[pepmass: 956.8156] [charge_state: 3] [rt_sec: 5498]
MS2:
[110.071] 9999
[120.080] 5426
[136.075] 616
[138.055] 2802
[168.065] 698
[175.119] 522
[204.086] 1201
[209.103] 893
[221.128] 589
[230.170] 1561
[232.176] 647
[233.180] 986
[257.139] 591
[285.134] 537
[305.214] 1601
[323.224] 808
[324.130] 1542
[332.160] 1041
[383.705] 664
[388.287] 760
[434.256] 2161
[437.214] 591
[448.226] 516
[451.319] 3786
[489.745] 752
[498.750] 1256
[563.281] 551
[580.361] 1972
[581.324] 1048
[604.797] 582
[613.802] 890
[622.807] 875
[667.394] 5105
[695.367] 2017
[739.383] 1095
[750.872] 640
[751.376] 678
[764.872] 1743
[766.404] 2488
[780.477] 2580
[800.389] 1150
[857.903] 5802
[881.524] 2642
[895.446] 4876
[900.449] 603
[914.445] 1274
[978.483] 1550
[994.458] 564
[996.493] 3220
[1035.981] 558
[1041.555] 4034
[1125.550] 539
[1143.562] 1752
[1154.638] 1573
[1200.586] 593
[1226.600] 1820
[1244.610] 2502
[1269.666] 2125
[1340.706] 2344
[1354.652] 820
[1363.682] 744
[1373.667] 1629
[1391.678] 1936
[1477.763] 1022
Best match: [TMTpro]-EFNAETFTFHADIC[Carbamidomethyl]TLSEK[TMTpro]
Reliability: very high
Modified residues: a TMTpro tag on the N-terminus, carbamidomethylation on C14 and a TMTpro tag on K19; Elemental formula: C116[13C]14H196N26[15N]4O40S; Explained intensity: 80%; Bonds covered: 18 of 18; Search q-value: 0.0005; Species: Homo sapiens
Annotation: 110.071 [immonium H], 120.080 [immonium F], 209.103 [internal HA], 257.139 [internal FH-CO], 285.134 [internal FH], 305.214 [tag ion], 324.130 [internal HAD], 434.256 [b1], 437.214 [internal HADI], 451.319 [y1], 580.361 [y2], 581.324 [b2], 667.394 [y3], 695.367 [b3], 739.383 [y10^2], 764.872 [b10^2], 766.404 [b4], 780.477 [y4], 800.389 [b11^2], 857.903 [b12^2], 881.524 [y5], 895.446 [b5], 914.445 [b13^2], 978.483 [b6-H2O], 994.458 [b14^2], 996.493 [b6], 1035.981 [b15-H2O^2], 1041.555 [y6], 1125.550 [b7-H2O], 1143.562 [b7], 1154.638 [y7], 1226.600 [b8-H2O], 1244.610 [b8], 1269.666 [y8], 1340.706 [y9], 1363.682 [a9], 1373.667 [b9-H2O], 1391.678 [b9], 1477.763 [y10]

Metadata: The origin of the sample is Homo sapiens. The proteins were cleaved with trypsin. Acquisition: HCD on Orbitrap Exploris 480.